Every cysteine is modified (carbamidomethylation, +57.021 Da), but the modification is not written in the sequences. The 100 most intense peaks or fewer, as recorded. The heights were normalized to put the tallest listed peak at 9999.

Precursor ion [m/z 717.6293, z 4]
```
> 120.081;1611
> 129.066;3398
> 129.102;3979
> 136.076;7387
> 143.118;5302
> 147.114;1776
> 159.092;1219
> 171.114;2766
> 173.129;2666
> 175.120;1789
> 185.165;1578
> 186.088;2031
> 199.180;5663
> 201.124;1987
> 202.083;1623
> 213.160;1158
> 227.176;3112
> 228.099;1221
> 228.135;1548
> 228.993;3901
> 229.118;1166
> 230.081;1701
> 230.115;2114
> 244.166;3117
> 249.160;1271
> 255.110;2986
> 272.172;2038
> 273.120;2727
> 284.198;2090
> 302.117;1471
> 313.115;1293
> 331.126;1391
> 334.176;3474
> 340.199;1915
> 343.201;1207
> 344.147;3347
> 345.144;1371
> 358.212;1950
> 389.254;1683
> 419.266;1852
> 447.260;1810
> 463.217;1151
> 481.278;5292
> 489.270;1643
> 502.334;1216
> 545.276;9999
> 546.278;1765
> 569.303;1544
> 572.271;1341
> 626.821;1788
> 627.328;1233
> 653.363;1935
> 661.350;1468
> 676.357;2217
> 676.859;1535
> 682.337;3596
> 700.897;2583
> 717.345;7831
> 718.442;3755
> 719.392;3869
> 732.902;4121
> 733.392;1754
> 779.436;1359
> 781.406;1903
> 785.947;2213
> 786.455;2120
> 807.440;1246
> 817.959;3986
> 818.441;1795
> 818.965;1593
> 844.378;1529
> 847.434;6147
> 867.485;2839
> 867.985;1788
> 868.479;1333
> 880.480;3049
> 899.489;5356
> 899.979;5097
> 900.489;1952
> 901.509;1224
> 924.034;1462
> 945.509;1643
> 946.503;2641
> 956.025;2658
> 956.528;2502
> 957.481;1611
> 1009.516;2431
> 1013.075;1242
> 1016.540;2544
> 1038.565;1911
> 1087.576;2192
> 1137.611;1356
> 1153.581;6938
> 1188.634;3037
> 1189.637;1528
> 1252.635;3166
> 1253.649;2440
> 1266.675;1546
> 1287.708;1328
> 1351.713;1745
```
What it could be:
1) AGGSINDTQLIYGIIVDKEVVHPGM[+15.9949]PK | 99%
Mods: oxidation on M25
Precursor error: -0.6 ppm
Bond coverage: 19 of 26
Fragment matches: 129.066 (b2); 129.102 (y1-18); 136.076 (Imm-Y); 147.114 (y1); 186.088 (b3); 202.083 (internal-GGS); 244.166 (y2); 255.110 (b4-18); 273.120 (b4); 284.198 (internal-GII); 302.117 (internal-PGM[+15.9949]); 313.115 (internal-NDT-18); 331.126 (internal-NDT); 334.176 (internal-IYG); 343.201 (internal-TQL); 345.144 (internal-DTQ); 447.260 (internal-LIYG); 481.278 (y5-64); 545.276 (y5); 546.278 (y5 iso1); 569.303 (y10^2); 626.821 (y11^2); 676.357 (y12^2); 676.859 (y12^2 iso1); 682.337 (y6); 700.897 (y13-64^2); 732.902 (y13^2); 781.406 (y7); 807.440 (b23^3); 817.959 (y15^2); 844.378 (b9); 867.485 (y16-64^2); 867.985 (y16-64^2 iso1); 868.479 (y16-64^2 iso2); 880.480 (y8); 899.489 (y16^2); 924.034 (y17-64^2); 956.025 (y17^2); 956.528 (y17^2 iso1); 957.481 (b10); 1009.516 (y9); 1137.611 (y10); 1188.634 (y11-64); 1189.637 (y11-64 iso1); 1252.635 (y11); 1253.649 (y11 iso1); 1287.708 (y12-64); 1351.713 (y12)

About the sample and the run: Enzymatic digestion was performed using trypsin. MS/MS on Orbitrap Exploris 480, fragmentation by HCD.